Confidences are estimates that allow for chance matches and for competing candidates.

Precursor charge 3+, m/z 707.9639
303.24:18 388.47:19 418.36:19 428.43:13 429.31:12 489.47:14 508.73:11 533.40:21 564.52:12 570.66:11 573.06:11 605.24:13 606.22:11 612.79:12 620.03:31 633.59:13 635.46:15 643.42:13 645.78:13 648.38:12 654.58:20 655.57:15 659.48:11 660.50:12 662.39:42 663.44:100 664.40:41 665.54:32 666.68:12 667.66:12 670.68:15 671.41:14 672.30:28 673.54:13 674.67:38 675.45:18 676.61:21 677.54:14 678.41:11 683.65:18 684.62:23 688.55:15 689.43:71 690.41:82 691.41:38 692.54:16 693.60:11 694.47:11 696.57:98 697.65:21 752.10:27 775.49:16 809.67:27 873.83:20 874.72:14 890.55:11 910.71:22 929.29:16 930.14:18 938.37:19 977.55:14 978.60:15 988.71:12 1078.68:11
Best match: C[Carbamidomethyl]SQEDHC[Propionamide]LTSDLEDDRK
Reliability: more likely than not
Other possibilities: none
Measured neutral mass: 2120.870 Da
Assignments: 303.24 is y2, 388.47 is y6^2, 418.36 is y3, 489.47 is y8^2, 533.40 is y4, 662.39 is y5, 674.67 is b11^2, 683.65 is y11^2, 752.10 is y12^2, 775.49 is y6, 809.67 is y13^2, 890.55 is y7, 910.71 is b15^2, 938.37 is y15^2, 977.55 is y8, 988.71 is b16^2, 1078.68 is y9

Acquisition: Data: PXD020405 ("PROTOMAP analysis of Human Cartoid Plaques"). The sample was prepared from Homo sapiens. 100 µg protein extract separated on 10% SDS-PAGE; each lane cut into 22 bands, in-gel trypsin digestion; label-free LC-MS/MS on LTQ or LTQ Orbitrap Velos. Experimental condition: material: carotid atherosclerotic plaque tissue; clinical group: carotid atherosclerosis; method: SDS-PAGE in-gel tryptic digest, label-free LC-MS/MS; fraction: gel band 12. Proteins were cut into peptides with trypsin. Ion dissociation was performed by CID. Fragments were measured at unit resolution, so match them within 0.5 m/z.